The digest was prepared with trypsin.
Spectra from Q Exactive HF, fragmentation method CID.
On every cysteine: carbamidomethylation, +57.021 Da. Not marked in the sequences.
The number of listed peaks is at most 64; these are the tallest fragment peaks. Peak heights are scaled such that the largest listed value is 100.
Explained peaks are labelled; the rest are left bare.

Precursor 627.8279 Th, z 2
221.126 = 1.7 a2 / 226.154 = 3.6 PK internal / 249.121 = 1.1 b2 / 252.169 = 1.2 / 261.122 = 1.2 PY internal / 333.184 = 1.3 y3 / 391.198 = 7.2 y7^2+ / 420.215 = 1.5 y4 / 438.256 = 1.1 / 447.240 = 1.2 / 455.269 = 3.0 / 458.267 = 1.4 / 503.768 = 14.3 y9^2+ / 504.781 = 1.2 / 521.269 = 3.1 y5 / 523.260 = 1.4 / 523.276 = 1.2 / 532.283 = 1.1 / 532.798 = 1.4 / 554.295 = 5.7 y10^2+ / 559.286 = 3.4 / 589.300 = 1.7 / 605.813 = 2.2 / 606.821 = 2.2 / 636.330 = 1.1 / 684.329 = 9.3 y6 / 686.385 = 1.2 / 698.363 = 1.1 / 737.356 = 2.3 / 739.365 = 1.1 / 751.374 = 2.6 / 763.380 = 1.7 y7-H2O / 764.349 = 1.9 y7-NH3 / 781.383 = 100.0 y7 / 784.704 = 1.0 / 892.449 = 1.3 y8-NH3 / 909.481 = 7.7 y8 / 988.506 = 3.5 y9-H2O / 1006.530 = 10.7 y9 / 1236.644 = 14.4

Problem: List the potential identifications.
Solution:
* FTPKPYTSSAR (prob. 0.99)